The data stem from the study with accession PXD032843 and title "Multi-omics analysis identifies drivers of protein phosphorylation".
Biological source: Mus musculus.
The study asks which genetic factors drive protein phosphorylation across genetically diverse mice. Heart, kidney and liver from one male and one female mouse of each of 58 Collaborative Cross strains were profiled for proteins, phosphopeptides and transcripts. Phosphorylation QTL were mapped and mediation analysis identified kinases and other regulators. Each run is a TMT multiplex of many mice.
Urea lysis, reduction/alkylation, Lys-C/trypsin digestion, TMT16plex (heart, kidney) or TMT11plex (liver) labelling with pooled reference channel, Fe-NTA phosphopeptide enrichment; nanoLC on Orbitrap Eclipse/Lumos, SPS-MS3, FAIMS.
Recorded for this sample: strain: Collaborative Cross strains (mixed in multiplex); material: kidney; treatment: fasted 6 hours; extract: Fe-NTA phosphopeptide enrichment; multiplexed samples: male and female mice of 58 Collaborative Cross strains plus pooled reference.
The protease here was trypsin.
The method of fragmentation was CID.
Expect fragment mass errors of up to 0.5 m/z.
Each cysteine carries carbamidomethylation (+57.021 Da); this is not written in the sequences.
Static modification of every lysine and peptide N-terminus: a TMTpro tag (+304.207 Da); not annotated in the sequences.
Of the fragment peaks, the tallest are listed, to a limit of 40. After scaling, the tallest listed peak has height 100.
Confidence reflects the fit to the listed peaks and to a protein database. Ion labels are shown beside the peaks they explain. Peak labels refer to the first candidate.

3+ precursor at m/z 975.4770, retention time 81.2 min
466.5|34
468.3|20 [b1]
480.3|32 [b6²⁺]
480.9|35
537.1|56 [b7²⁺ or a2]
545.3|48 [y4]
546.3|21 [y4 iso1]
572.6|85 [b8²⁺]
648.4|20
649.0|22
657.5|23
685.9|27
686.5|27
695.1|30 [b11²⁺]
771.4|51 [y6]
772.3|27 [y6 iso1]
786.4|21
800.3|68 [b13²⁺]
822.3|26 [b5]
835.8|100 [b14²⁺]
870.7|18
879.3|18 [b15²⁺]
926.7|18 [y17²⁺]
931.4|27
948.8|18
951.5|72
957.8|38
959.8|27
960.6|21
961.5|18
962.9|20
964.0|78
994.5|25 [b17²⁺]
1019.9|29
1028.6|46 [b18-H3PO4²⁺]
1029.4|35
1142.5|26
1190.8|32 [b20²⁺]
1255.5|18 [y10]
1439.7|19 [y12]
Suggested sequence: YPLSGHLASTGPLASTES(+79.97)PEPSWR (fairly high)
PTMs: phosphorylation on S18; Formula: C121[13C]7H196N31[15N]2O43P; Calculated monoisotopic mass: 2923.4078 Da; Mass error: +0.5 ppm; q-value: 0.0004; Observed mass: 2923.409 Da; Order taken from the database: P2-G5, S9-G11, T16-E17, P19-E20, P21-R24